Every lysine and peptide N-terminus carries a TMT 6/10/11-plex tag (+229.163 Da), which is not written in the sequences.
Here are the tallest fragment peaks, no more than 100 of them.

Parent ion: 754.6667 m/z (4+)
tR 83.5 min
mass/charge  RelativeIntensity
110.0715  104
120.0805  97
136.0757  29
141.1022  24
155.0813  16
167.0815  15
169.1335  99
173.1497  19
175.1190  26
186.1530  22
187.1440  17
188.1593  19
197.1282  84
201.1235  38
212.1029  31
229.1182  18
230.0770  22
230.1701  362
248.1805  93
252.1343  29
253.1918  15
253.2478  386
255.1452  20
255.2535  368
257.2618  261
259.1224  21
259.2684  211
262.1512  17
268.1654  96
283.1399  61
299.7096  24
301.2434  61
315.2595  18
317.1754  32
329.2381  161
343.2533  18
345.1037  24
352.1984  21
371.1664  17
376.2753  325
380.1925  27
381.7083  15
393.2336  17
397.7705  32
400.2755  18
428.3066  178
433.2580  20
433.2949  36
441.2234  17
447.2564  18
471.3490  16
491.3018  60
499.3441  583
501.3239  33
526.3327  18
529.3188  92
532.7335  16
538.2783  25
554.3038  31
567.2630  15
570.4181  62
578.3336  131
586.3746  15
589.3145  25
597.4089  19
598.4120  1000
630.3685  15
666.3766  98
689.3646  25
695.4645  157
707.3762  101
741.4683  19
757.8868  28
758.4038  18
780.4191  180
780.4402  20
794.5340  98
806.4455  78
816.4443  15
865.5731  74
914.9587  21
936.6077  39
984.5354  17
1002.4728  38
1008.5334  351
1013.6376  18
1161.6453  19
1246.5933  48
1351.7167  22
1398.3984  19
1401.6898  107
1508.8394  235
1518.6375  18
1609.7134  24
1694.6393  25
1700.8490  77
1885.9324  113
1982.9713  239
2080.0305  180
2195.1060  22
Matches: no peptide assigned
Precursor neutral mass: 3014.638 Da

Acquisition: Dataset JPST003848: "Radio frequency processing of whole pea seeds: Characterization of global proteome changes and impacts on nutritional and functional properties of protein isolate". Derived from Lathyrus oleraceus subsp. oleraceus. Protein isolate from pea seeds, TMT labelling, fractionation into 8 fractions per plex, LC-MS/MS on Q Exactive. The proteins had been digested by trypsin. Acquisition was done on Q Exactive.